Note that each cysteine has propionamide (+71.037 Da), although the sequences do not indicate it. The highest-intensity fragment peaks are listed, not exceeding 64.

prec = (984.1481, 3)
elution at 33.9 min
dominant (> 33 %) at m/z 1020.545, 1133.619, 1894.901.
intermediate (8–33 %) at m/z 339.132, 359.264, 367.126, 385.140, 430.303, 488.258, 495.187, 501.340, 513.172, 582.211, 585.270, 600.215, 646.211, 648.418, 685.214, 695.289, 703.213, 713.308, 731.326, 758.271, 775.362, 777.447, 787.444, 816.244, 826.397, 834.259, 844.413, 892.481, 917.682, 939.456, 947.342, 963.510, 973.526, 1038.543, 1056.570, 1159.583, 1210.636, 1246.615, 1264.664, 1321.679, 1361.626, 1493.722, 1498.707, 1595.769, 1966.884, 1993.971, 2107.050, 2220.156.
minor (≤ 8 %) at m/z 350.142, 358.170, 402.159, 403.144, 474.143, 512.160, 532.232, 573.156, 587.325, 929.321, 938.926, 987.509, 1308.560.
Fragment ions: 488.26 -> y4, 587.33 -> y5 +V, 787.44 -> y7 +TV, 973.53 -> y8 +W, 1159.58 -> y10 +GE, 1246.62 -> y11 +S, 1361.63 -> y12 +D, 1498.71 -> y13 +H, 1595.77 -> y14 +P, 1894.90 -> y17 +PAM, 1993.97 -> y18 +V, 2107.05 -> y19 +I, 2220.16 -> y20 +I, 1210.64 -> y22^2 +SL, 403.14 -> b4, 731.33 -> b7 +QSL, 844.41 -> b8 +I, 1056.57 -> b10 +IV, 938.93 -> y17-H2O^2, 385.14 -> b4-H2O, 600.22 -> b6-H2O, 713.31 -> b7-H2O, 826.40 -> b8-H2O, 1038.54 -> b10-H2O
Assignment: EDGTQSLIIVPAMPHDSGEWTVVAQNR (prob. 0.99)
PTMs: none
Chemical formula: C127H200N36O43S
Calculated mass: 2949.4291 Da
Error: -2.2 ppm
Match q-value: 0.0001
Species: Dicentrarchus labrax
Precursor neutral mass: 2949.422 Da
Order taken from the database: E1-T4, S6-L7, P11-M13, G18-E19, T21-V22, A24-R27

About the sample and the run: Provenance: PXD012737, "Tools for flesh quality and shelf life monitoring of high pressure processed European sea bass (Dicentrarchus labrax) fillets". The sample originates from Dicentrarchus labrax. The study tests how high pressure processing (600 MPa, 25 °C, 5 min) affects the quality and shelf life of European sea bass fillets stored at 2 °C, compared with unprocessed control fillets. Label-free SWATH-MS proteomics was run on pooled myofibrillar and sarcoplasmic protein extracts from control and processed fillets after short-term and long-term storage. The sample: run type: pooled QC. The digest was prepared with trypsin. Note that the instrument was TripleTOF 5600.